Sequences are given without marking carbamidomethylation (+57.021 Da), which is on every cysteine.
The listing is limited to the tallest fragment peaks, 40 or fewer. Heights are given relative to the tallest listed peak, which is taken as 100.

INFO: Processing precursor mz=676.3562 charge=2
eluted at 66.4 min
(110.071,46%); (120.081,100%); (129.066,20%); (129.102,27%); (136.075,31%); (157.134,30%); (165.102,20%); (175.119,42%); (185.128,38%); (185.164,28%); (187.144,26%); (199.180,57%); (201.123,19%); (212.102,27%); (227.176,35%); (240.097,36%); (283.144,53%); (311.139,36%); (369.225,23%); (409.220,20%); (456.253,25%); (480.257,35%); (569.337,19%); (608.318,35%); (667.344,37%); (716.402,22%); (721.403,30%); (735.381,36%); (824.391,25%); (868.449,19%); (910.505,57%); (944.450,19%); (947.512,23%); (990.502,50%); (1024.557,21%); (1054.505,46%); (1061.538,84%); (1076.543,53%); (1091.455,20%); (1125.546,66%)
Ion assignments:
175.119: y1 +R
409.220: y3 +FS
480.257: y4 +A
608.318: y5 +Q
721.403: y6 +L
868.449: y7 +M(ox)
1054.505: y9 +GE
1125.546: y10 +A
227.176: b2 +LL
990.502: y9-CH4SO
1061.538: y10-CH4SO
199.180: a2
667.344: precursor-H2O²⁺
120.081: Imm-F
Match: LLAGEM(ox)LQAFSR
Estimated probability: 0.99
Calculated mass: 1350.6966 Da
Share of listed intensity explained: 46%
Bonds covered: 8 of 11
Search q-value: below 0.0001
From protein: Glycerol-3-phosphate-acyltransferase (TGRH88_072770, A0A7J6K375)
Position in protein: 248-259
Residues the ladder does not order: G4-E5, F10-S11

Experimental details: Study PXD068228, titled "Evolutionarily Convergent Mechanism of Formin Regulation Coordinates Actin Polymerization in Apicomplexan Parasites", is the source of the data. The sample under study is from Toxoplasma gondii ME49. Experimental condition: strain: ME49; extract: in-gel tryptic digest. Peptides were generated by digestion with trypsin. The mass spectrometer was Orbitrap Eclipse.